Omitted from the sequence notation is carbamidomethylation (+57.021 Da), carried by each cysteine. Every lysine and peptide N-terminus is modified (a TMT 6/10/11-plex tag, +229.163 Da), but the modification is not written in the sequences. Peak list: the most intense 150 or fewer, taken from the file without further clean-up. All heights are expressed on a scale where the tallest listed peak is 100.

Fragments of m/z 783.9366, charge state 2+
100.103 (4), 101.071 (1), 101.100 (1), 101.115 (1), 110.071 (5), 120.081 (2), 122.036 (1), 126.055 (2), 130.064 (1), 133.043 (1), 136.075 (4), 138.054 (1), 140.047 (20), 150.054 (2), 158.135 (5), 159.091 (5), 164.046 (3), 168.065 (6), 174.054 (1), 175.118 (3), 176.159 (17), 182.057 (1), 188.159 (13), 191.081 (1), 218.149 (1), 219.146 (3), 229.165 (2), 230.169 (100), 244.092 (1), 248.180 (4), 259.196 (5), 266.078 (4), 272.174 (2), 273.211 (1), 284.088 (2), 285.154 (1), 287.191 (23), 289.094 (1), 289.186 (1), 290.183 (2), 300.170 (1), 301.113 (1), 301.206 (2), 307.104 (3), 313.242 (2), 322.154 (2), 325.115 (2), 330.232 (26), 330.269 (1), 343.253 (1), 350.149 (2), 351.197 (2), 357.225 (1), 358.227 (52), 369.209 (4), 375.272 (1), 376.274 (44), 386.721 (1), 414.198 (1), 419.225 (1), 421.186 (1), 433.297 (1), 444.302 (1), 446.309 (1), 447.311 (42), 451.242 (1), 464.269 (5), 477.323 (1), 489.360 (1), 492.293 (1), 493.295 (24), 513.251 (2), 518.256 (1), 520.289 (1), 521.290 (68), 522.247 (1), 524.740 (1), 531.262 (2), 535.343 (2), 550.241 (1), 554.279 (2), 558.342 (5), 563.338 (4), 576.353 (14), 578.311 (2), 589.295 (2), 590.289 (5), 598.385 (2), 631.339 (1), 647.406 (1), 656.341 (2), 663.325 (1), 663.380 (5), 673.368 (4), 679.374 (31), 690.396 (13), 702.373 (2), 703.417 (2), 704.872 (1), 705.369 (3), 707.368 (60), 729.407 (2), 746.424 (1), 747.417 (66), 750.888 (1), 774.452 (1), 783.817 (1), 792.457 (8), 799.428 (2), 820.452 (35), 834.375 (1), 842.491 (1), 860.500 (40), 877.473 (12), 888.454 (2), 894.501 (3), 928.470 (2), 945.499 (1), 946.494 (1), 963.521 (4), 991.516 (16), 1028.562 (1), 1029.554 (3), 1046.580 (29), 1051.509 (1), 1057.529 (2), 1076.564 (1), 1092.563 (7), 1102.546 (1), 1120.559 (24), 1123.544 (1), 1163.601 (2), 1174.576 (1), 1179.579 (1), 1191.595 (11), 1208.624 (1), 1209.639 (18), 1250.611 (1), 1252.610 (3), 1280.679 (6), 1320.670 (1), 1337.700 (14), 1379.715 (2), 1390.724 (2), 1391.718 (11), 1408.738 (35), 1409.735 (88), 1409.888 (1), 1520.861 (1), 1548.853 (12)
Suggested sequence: GAYWLGNEAK
Chance of being right: 99%
Monoisotopic mass: 1565.8608 Da; Matched intensity: 68%; Bonds covered: 9 of 9; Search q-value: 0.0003; Protein's organism: Nematostella vectensis; Stretches of unproven order: none
Fragment annotation: 136.075 is imm(Y); 159.091 is imm(W); 230.169 is tag ion; 244.092 is internal NE; 259.196 is a1; 272.174 is internal WL-CO; 285.154 is internal LGN; 287.191 is b1; 300.170 is internal WL; 301.113 is internal GNE; 322.154 is internal YW-CO; 330.232 is a2; 350.149 is internal YW; 358.227 is b2; 376.274 is y1; 414.198 is internal LGNE; 421.186 is internal AYW; 447.311 is y2; 493.295 is a3; 521.290 is b3; 558.342 is y3-H2O; 576.353 is y3; 673.368 is y4-NH3; 679.374 is a4; 690.396 is y4; 707.368 is b4; 729.407 is y5-H2O; 747.417 is y5; 792.457 is a5; 820.452 is b5; 842.491 is y6-H2O; 860.500 is y6; 877.473 is b6; 963.521 is a7; 991.516 is b7; 1028.562 is y7-H2O; 1029.554 is y7-NH3; 1046.580 is y7; 1092.563 is a8; 1102.546 is b8-H2O; 1120.559 is b8; 1163.601 is a9; 1174.576 is b9-NH3; 1191.595 is b9; 1209.639 is y8; 1280.679 is y9

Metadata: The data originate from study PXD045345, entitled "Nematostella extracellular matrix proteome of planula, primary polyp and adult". Sample: Nematostella vectensis. Conditions of this sample: material: decellularized mesoglea (extracellular matrix). Protease used: trypsin. Instrument | Q Exactive.